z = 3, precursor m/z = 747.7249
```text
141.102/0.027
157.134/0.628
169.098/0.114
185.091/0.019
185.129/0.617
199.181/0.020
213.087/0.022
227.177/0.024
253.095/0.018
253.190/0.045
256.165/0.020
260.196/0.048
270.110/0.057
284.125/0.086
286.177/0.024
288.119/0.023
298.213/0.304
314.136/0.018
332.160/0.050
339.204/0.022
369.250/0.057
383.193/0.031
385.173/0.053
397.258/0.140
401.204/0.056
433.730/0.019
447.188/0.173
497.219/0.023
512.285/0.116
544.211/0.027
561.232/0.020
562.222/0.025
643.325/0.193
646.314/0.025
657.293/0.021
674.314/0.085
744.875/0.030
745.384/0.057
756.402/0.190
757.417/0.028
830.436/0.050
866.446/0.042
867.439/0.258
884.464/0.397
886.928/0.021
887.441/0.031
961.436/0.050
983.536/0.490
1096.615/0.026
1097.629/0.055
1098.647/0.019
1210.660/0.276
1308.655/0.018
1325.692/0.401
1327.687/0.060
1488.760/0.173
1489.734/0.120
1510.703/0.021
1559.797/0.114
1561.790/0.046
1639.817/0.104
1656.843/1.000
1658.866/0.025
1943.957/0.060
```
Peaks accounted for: [(260.20, "y2"), (397.26, "y3"), (512.29, "y4"), (643.33, "y5"), (756.40, "y6"), (884.46, "y7"), (983.54, "y8"), (1096.62, "y9"), (1210.66, "y10"), (1325.69, "y11"), (1488.76, "y12"), (744.88, "y12(2+)"), (1559.80, "y13"), (1656.84, "y14"), (1943.96, "y17"), (185.13, "b2"), (298.21, "b3"), (369.25, "b4"), (866.45, "y7-H2O"), (867.44, "y7-NH3"), (433.73, "y7-H2O(2+)"), (1308.66, "y11-NH3"), (1639.82, "y14-NH3"), (157.13, "a2"), (141.10, "PA-CO internal"), (169.10, "PA internal"), (185.09, "DP-CO internal"), (199.18, "LL-CO internal"), (213.09, "DP internal"), (227.18, "LL internal"), (253.10, "DH internal"), (270.11, "ATD-H2O internal"), (284.13, "DPA internal"), (286.18, "LAT internal"), (288.12, "ATD internal"), (314.14, "TDP internal"), (332.16, "PAY internal"), (385.17, "ATDP internal"), (401.20, "LATD internal"), (447.19, "DPAY internal"), (497.22, "LMDH internal"), (561.23, "PAYDN internal"), (674.31, "PAYDNL internal")]
Candidates:
* ALLATDPAYDNLVQLMDHLK - 99%
Modifications: none | Chemical formula: C100H161N25O31S | Cleavages seen: 16 of 19 | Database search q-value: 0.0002 | Source protein: Protein purity of essence (LOC113494523, A0A7E5VK81) | Species: Trichoplusia ni | Observed mass: 2240.153 Da

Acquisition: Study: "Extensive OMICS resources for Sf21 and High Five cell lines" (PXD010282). Species listed for the study: Spodoptera frugiperda and Trichoplusia ni. Sample details: strain: High Five; material: cells; extract: tryptic peptides, high pH reversed-phase prefractionated; method: MaxQuant Andromeda peak list, HCD FTMS. Enzyme used for proteolysis: trypsin. These are deconvoluted peaks, so an ion of higher charge, the precursor included, can appear at its 1+ m/z.